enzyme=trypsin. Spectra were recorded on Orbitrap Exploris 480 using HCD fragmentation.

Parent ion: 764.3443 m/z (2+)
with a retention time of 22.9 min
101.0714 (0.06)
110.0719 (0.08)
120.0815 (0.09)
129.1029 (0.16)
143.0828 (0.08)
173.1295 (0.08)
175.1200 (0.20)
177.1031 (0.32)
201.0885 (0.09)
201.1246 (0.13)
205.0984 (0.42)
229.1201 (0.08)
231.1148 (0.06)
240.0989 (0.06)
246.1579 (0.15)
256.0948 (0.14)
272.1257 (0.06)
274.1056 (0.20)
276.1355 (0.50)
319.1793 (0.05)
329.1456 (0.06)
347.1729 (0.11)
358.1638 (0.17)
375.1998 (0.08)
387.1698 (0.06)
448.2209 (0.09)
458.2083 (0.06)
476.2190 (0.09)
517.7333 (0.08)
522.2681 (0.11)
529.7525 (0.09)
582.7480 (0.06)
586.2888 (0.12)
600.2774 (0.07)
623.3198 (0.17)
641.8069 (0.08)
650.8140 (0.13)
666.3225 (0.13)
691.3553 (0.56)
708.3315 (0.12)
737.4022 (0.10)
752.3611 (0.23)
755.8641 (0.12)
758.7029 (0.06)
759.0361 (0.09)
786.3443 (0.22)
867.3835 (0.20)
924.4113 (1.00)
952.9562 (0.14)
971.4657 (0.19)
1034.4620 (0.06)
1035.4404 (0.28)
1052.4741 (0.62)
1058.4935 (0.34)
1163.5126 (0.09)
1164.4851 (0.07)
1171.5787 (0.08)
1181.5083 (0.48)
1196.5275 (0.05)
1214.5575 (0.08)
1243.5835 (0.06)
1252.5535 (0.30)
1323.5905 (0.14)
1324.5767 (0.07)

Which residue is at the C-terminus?
Arginine (R)

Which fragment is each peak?
y1 at 175.1200, y2 at 246.1579, y3 at 375.1998, y4 at 522.2681, y5 at 623.3198, y6 at 752.3611, y7 at 867.3835, y8 at 924.4113, y9 at 1052.4741, y10 at 1181.5083, y11 at 1252.5535, y12 at 1323.5905, b2 at 205.0984, b3 at 276.1355, b4 at 347.1729, b5 at 476.2190, y9-H2O at 1034.4620, y9-NH3 at 1035.4404, y9-H2O++ at 517.7333, y10-H2O at 1163.5126, y10-NH3 at 1164.4851, y10-NH3++ at 582.7480, b5-H2O at 458.2083, a2 at 177.1031, a4 at 319.1793, a5 at 448.2209, internal AA at 143.0828, internal AE at 201.0885, internal AAE at 272.1257, internal AEQ at 329.1456, imm(Q) at 101.0714, imm(F) at 120.0815

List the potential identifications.
1. GFAAEQGDETFEAR, probability 0.99

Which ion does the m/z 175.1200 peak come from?
At m/z 175.1200: y1, corresponding to the last residue (R), charge 1+.